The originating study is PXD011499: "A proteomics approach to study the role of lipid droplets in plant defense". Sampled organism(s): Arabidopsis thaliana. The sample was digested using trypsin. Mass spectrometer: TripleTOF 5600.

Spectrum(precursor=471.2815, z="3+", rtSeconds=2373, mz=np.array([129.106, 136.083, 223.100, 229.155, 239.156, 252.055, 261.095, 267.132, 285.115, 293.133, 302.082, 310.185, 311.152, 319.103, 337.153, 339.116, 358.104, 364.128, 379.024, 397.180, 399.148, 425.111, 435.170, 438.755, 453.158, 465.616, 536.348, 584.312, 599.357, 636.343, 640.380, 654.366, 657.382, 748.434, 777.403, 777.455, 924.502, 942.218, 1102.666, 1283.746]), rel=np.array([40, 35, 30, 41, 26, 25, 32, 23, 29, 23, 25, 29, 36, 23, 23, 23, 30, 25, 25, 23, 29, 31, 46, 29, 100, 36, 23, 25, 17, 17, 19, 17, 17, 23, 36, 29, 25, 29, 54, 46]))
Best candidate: KVVNQAHVLIYK
Match confidence: very likely, 90%
Molecular formula: C66H110N18O16 | Calculated monoisotopic mass: 1410.8347 Da | Mass error: -8.5 ppm | Share of listed intensity explained: 17% | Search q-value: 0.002 | Neutral mass: 1410.823 Da | Stretches of unproven order: V2-A6, H7-V8, Y11-K12
Ions assigned:
mz,ion
438.755,b8^2
465.616,precursor-17^3
536.348,y4
640.380,b6
1102.666,b10
1283.746,y11